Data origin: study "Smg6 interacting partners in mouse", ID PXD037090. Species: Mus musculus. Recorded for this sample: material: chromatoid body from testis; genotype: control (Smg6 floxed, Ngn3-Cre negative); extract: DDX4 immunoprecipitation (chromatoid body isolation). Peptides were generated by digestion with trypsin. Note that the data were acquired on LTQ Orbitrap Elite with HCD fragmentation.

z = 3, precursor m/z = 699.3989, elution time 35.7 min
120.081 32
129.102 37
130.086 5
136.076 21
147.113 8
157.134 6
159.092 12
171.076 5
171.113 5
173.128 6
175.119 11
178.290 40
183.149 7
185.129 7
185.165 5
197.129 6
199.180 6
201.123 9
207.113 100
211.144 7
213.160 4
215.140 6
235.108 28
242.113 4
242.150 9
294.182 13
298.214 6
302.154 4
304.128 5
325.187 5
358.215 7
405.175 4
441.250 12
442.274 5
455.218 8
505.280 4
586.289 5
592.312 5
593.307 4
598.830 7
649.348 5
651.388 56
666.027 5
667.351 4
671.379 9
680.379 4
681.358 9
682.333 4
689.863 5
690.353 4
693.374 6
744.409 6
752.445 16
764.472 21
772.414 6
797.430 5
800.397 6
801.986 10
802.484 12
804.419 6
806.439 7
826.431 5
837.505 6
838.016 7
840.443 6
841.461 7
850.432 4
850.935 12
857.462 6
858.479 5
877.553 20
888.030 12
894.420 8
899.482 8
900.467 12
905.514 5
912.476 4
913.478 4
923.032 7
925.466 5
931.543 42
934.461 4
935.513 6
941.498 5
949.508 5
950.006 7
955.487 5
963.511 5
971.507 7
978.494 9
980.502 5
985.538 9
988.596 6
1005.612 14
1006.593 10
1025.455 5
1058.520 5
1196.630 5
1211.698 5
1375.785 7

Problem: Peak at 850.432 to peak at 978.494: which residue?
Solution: Observed 128.062, residue mass 128.059, matched to glutamine (Q).

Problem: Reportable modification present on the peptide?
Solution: No, none to report.

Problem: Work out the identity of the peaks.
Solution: immonium F at 120.081, y1-H2O at 129.102, y1-NH3 at 130.086, y1 at 147.113, int AV at 171.113, int LP-CO at 183.149, a2 at 207.113, int LP at 211.144, b2 at 235.108, int QL at 242.150, y2 at 294.182, b3-H2O at 304.128, int PLF at 358.215, b4-H2O at 405.175, y3 at 441.250, int PLFF at 505.280, y5 at 651.388, y12²⁺ at 752.445, y6 at 764.472, y13²⁺ at 801.986, y13²⁺+i at 802.484, y14²⁺ at 837.505, b8 at 850.432, y7 at 877.553, y15²⁺ at 888.030, y16-NH3²⁺ at 923.032, y16²⁺ at 931.543, b9 at 978.494, y8-NH3 at 988.596, y8 at 1005.612

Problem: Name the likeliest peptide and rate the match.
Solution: SFSTAVKEQLQLLPLFFK (firm)

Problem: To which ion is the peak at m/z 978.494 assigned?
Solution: The ion b9 accounts for m/z 978.494: the first 9 residues (SFSTAVKEQ), charge 1+.

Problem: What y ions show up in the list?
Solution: y1, y2, y3, y5, y6, y7, y8, y12, y13, y14, y15 and y16.

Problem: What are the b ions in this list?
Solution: b2, b8 and b9.